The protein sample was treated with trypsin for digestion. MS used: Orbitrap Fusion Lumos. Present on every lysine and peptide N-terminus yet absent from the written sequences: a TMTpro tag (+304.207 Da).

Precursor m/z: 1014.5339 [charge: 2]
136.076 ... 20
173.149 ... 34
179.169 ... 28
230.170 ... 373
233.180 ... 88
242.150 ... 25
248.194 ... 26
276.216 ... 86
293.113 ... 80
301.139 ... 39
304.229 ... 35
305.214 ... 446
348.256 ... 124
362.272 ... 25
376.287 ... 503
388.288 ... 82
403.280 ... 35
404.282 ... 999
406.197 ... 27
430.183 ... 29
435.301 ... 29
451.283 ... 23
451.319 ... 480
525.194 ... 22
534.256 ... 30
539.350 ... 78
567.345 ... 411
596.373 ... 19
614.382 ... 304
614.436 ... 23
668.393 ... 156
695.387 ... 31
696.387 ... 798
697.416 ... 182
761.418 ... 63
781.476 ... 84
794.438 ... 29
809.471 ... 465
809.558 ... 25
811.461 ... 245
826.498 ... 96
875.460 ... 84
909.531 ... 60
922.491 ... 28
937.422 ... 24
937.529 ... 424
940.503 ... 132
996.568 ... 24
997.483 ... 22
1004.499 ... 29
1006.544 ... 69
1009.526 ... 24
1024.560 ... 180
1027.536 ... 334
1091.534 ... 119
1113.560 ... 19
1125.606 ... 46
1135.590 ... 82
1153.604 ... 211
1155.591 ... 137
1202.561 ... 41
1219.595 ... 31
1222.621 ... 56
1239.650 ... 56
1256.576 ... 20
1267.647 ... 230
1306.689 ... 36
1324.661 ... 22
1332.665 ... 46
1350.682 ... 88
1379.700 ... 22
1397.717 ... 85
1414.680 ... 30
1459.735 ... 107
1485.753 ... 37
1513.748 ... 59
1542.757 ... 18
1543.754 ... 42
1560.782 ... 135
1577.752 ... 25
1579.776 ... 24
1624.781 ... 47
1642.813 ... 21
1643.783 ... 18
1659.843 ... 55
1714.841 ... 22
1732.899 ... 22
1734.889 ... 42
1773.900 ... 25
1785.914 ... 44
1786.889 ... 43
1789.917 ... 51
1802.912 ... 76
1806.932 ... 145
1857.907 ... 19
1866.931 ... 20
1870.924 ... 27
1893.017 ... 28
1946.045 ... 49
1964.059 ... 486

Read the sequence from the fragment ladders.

From precursor m/z 1014.5339 and charge 2+, the neutral mass comes to 2027.053 Da.

In the y series, reading runs from the C-terminus and begins at water plus a proton (19.018):
y1 451.319: +432.301 = K(+304.21)
y2 614.382: +163.063 = Y
y3 761.418: +147.036 = M(+15.99)
y4 875.460: +114.042 = N
y5 1004.499: +129.039 = E
y6 1091.534: +87.035 = S
y7 1219.595: +128.061 = Q
y8 1332.665: +113.070 = L/I
y10 1624.781: +292.116 = possibly E + Y
From the last y ion up to MH+: 403.28 = V with the terminal +304.21

b series, read from the N-terminus, starting from a proton (1.007):
b1 404.282: +403.275 = V with the terminal +304.21
b2 567.345: +163.063 = Y
b3 696.387: +129.042 = E
b4 809.471: +113.084 = L/I
b5 937.529: +128.058 = Q
b6 1024.560: +87.031 = S
b7 1153.604: +129.044 = E
b8 1267.647: +114.043 = N
b9 1414.680: +147.033 = M(+15.99)
b10 1577.752: +163.072 = Y
Gap between the last b ion and the whole peptide (MH+, less water): 432.30 = K(+304.21)

VYELQSENM(+15.99)YK matches; calculated mass 2027.053 Da. The steps do not tell L from I, so the letters chosen there are not shown by the ladders.

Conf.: 99%
Labelled peaks:
* 136.076 = immonium Y
* 242.150 = internal LQ
* 293.113 = internal YE
* 305.214 = whole tag
* 376.287 = a1
* 404.282 = b1
* 406.197 = internal YEL
* 451.319 = y1
* 534.256 = internal YELQ
* 539.350 = a2
* 567.345 = b2
* 596.373 = y2-18
* 614.382 = y2
* 668.393 = a3
* 696.387 = b3
* 697.416 = y3-64
* 761.418 = y3
* 781.476 = a4
* 809.471 = b4
* 811.461 = y4-64
* 875.460 = y4
* 909.531 = a5
* 937.529 = b5
* 940.503 = y5-64
* 996.568 = a6
* 1004.499 = y5
* 1006.544 = b6-18
* 1024.560 = b6
* 1027.536 = y6-64
* 1091.534 = y6
* 1125.606 = a7
* 1135.590 = b7-18
* 1153.604 = b7
* 1155.591 = y7-64
* 1202.561 = y7-17
* 1219.595 = y7
* 1239.650 = a8
* 1267.647 = b8
* 1332.665 = y8
* 1350.682 = b9-64
* 1397.717 = y9-64
* 1414.680 = b9
* 1513.748 = b10-64
* 1560.782 = y10-64
* 1577.752 = b10
* 1624.781 = y10